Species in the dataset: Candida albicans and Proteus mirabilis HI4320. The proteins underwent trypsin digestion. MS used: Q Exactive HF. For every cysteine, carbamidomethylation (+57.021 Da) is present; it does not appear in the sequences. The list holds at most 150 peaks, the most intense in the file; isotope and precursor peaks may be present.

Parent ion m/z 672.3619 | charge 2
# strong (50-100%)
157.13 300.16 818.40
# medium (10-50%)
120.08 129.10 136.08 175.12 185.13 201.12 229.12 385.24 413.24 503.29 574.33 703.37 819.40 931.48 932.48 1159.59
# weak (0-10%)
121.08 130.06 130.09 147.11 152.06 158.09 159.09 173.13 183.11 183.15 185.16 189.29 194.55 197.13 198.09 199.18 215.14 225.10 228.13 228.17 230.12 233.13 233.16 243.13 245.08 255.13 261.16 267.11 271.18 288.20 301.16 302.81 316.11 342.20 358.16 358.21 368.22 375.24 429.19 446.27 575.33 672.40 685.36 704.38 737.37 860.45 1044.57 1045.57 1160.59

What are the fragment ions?
y1 = 175.12, y2 = 288.20, y3 = 375.24, y4 = 446.27, y5 = 503.29, y6 = 574.33, y7 = 703.37, y8 = 818.40, y9 = 931.48, y10 = 1044.57, y11 = 1159.59, b2 = 185.13, b3 = 300.16, b4 = 413.24, y1-NH3 = 158.09, y2-NH3 = 271.18, y3-NH3 = 358.21, y7-H2O = 685.36, a2 = 157.13, a4 = 385.24, int(SL-CO) = 173.13, int(SL-H2O) = 183.11, int(SL) = 201.12, int(ID) = 229.12, int(DE) = 245.08, int(DEA) = 316.11, int(IDL) = 342.20, int(IDE) = 358.16, int(ID) iso1 = 230.12, b3 iso1 = 301.16, y6 iso1 = 575.33, y7 iso1 = 704.38, y8 iso1 = 819.40, y9 iso1 = 932.48, y10 iso1 = 1045.57, y11 iso1 = 1160.59

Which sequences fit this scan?
* AIDLIDEAGASLR (firm, 99%)

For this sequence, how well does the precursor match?
Using the theoretical m/z of 672.3619, one obtains an error of 0.0 ppm.

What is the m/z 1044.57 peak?
Assignment for m/z 1044.57: y10, i.e. the last 10 residues (LIDEAGASLR), charge 1+.

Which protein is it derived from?
Chaperone protein ClpB (clpB, B4EUX6, Proteus mirabilis), residues 390 to 402.